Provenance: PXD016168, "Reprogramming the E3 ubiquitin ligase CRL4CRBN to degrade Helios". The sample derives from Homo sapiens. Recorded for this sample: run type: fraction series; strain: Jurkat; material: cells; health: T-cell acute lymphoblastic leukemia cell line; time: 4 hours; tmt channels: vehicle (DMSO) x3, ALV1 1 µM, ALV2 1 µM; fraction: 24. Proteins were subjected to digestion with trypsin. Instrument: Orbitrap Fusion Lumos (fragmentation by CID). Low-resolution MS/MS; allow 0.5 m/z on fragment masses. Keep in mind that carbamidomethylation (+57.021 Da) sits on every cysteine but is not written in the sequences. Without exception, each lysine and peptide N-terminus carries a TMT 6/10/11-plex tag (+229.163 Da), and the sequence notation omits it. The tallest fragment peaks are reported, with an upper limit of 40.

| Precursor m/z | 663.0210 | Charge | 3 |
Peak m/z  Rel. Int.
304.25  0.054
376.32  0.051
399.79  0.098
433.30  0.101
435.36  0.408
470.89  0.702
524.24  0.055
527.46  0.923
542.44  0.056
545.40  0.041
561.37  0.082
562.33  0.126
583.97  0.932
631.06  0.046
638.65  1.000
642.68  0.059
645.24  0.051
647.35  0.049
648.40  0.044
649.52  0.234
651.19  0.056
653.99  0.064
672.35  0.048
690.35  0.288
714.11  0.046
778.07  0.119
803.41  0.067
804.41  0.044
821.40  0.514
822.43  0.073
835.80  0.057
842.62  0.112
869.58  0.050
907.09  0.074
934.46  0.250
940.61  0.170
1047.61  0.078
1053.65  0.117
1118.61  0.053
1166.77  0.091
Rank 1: LAQQQAALLMQQ(+0.98)EER, favoured or LAQQQAALLMQ(+0.98)QEER, outside chance
Taxon: Homo sapiens
Observed mass: 1986.041 Da
Peak annotations (first sequence):
304.25  y2+
399.79  b5++
433.30  y3+
435.36  b6++
470.89  b7++
527.46  b8++
542.44  b3+
562.33  y4+
583.97  b9++
649.52  b10++
672.35  y5-H2O+
690.35  y5+
778.07  b12++
803.41  y6-H2O+
821.40  y6+
822.43  y6+ M+1
842.62  b13++
869.58  b6+
907.09  b14++
934.46  y7+
940.61  b7+
1047.61  y8+
1053.65  b8+
1118.61  y9+
1166.77  b9+